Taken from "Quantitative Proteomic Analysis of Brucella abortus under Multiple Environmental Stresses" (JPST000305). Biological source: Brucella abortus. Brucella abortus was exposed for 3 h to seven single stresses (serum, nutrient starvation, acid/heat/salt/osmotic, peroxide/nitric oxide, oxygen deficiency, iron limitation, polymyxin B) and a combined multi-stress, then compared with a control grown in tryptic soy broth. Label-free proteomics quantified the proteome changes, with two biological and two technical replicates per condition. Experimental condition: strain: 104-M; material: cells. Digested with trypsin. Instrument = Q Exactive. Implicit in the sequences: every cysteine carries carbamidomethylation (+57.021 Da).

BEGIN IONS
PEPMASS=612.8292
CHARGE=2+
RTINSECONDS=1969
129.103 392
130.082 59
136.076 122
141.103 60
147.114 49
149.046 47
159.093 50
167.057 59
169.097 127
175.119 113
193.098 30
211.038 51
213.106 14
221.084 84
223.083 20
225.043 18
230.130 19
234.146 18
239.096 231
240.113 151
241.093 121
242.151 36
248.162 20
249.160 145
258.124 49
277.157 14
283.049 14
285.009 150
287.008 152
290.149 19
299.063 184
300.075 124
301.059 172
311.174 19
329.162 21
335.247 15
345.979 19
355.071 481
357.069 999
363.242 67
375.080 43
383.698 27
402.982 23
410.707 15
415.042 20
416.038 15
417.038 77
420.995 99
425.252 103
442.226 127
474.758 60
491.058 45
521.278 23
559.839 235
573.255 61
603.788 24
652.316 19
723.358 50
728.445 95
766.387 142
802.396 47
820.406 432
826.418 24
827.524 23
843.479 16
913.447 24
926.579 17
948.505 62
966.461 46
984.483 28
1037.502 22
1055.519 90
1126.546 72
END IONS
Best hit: YLKPAMAAMTK
Match probability: 99%
Elemental formula: C55H93N13O14S2
Theoretical neutral mass: 1223.6406 Da
Precursor error: +2.6 ppm
Bond coverage: 7 of 10
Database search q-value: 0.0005
Protein: Fructose-1,6-bisphosphate aldolase (fbaA, Q578Z2)
Protein's organism: Brucella abortus
Peak identities: 129.10 y1-H2O; 136.08 imm Y; 147.11 y1; 248.16 y2; 249.16 a2; 277.16 b2; 410.71 y8++; 474.76 y9++; 521.28 y5; 652.32 y6; 723.36 y7; 802.40 y8-H2O; 820.41 y8; 948.51 y9